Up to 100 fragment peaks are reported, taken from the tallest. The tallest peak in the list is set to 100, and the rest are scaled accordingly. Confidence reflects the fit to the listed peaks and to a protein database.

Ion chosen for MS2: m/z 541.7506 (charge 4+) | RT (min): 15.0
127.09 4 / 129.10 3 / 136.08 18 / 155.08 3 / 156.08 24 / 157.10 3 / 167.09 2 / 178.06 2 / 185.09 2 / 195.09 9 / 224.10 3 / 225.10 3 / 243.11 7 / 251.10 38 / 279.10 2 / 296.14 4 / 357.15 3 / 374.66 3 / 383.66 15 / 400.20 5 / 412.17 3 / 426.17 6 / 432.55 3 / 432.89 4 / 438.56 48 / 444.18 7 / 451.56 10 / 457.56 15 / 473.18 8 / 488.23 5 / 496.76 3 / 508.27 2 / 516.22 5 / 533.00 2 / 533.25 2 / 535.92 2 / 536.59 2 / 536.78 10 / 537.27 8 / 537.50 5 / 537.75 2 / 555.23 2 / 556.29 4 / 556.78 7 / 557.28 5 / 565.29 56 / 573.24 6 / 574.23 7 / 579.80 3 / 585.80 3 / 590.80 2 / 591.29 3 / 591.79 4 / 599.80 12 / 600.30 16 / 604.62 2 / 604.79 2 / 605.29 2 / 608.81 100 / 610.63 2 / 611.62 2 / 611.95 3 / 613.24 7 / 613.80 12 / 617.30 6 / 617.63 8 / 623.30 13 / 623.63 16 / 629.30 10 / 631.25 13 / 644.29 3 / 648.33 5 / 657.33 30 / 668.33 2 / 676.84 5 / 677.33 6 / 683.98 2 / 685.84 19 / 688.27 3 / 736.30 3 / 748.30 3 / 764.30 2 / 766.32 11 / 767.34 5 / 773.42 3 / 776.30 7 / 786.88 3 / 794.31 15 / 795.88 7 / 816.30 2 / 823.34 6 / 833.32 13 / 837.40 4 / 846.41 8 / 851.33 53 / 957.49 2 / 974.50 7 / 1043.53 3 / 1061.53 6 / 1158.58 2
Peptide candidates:
  DYGHTGYGPSGGSRKSISNSH - confident
PTMs: none | Formula: C90H134N30O33 | Monoisotopic mass: 2162.9730 Da | Share of listed intensity explained: 74% | Backbone bonds with an ion: 14 of 20 | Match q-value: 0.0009 | From protein: Filaggrin-2 (FLG2, Q5D862) | Protein's organism: Homo sapiens | Neutral mass: 2162.973 Da | Specificity: one end was not made by the enzyme | Residues the ladder does not order: D1-Y2, G3-H4, S13-I17
Interpreted peaks: int GP-CO at 127.09, immonium Y at 136.08, int GP at 155.08, y1+ at 156.08, int PS-CO at 157.10, int GH-CO at 167.09, int PS at 185.09, int GH at 195.09, y2-H2O+ at 225.10, y2+ at 243.11, a2+ at 251.10, b2+ at 279.10, int GHT at 296.14, y3+ at 357.15, b8++ at 426.17, y13+++ at 438.56, y4+ at 444.18, y14+++ at 457.56, b4+ at 473.18, y9++ at 508.27, y10++ at 536.78, precursor-NH3++++ at 537.50, precursor-NH3++++ M+1 at 537.75, y11-H2O++ at 556.29, y11-NH3++ at 556.78, y11++ at 565.29, b5+ at 574.23, y12-H2O++ at 599.80, y12-NH3++ at 600.30, y12++ at 608.81, b6-H2O+ at 613.24, y19+++ at 629.30, b6+ at 631.25, y13-H2O++ at 648.33, y13++ at 657.33, y14-H2O++ at 676.84, y14-NH3++ at 677.33, y14++ at 685.84, a7+ at 766.32, b7-H2O+ at 776.30, y16-H2O++ at 786.88, b7+ at 794.31, y16++ at 795.88, a8+ at 823.34, b8-H2O+ at 833.32, y17-H2O++ at 837.40, y17++ at 846.41, b8+ at 851.33

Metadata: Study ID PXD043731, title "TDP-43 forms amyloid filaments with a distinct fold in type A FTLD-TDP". The sample material stems from Homo sapiens. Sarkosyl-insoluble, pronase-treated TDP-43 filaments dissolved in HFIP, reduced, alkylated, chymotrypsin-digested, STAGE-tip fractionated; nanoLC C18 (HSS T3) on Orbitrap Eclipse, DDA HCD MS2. Digestion: chymotrypsin. The instrument was Orbitrap Eclipse, and the fragmentation method was HCD.